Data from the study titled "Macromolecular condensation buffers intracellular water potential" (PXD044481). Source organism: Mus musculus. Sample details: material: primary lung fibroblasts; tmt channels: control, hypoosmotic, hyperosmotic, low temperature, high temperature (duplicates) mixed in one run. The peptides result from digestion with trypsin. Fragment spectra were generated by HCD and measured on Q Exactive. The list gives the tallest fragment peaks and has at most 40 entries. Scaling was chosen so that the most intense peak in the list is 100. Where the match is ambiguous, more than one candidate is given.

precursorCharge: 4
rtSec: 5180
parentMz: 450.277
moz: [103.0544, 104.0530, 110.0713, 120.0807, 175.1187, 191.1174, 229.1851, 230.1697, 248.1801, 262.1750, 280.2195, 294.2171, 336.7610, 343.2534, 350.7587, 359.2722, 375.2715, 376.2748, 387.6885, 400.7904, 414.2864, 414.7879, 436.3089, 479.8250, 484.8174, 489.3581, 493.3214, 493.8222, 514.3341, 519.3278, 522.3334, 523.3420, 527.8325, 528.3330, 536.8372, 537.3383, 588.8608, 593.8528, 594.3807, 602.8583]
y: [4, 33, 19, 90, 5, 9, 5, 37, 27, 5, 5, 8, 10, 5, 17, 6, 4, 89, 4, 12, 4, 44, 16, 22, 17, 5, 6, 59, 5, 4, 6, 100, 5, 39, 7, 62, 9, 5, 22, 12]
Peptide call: [+229.1629]-K[+229.1629]IQASSMAFK[+229.1629] (high)
Formula: C73[13C]12H143N16[15N]3O20S
Theoretical neutral mass: 1797.0791 Da
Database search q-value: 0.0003
Species: Mus musculus
Measured neutral mass: 1797.079 Da
Order not shown by the fragments: A4-S5
Labelled peaks: 104.05 [immonium M]; 120.08 [immonium F]; 230.17 [intact tag]; 262.18 [y2^2]; 294.22 [b1^2]; 350.76 [b2^2]; 376.27 [y1]; 414.79 [b3^2]; 484.82 [b5-H2O^2]; 493.82 [b5^2]; 523.34 [y2]; 528.33 [b6-H2O^2]; 537.34 [b6^2]; 593.85 [b7-H2O^2]; 594.38 [y3]; 602.86 [b7^2]